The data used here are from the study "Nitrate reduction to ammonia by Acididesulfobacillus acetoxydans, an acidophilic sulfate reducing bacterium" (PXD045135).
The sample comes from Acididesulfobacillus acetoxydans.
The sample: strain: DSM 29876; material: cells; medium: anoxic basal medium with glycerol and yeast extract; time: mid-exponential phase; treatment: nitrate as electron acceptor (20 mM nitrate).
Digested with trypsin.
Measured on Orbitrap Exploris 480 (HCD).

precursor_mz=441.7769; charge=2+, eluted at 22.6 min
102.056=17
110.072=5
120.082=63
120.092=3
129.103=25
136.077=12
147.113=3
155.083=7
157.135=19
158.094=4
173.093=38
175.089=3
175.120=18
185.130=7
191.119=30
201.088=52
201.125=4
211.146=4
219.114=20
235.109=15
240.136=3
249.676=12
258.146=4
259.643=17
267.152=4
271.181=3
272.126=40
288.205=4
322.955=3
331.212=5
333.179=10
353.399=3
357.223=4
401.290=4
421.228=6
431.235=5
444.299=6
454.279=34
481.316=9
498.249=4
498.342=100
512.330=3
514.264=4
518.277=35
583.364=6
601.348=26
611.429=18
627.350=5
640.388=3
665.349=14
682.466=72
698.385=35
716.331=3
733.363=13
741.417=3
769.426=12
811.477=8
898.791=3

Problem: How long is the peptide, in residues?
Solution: Number of residues: 8.

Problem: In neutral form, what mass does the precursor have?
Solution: With 1.00728 as the proton mass, (m/z − 1.00728) × 2 = 881.539 Da.

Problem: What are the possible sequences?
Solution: AEALPLIR
How sure: 0.99
Close rivals: none close

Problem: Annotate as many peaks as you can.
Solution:
175.120	y1
288.205	y2
401.290	y3
498.342	y4
249.676	y4^2+
611.429	y5
682.466	y6
201.088	b2
272.126	b3
158.094	y1-NH3
271.181	y2-NH3
481.316	y4-NH3
173.093	a2
157.135	internal-AL-CO
185.130	internal-AL
211.146	internal-LP
102.056	Imm-E

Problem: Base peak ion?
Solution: m/z 498.342 is y4: the last 4 residues (PLIR), charge 1+.

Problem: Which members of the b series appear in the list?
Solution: b2 and b3.

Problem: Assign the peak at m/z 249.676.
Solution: Peak m/z 249.676 -> y4^2+: the last 4 residues (PLIR), charge 2+.

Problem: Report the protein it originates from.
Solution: Threonylcarbamoyl-AMP synthase (DEACI_0371, A0A8S0WL05), residues 74 to 81.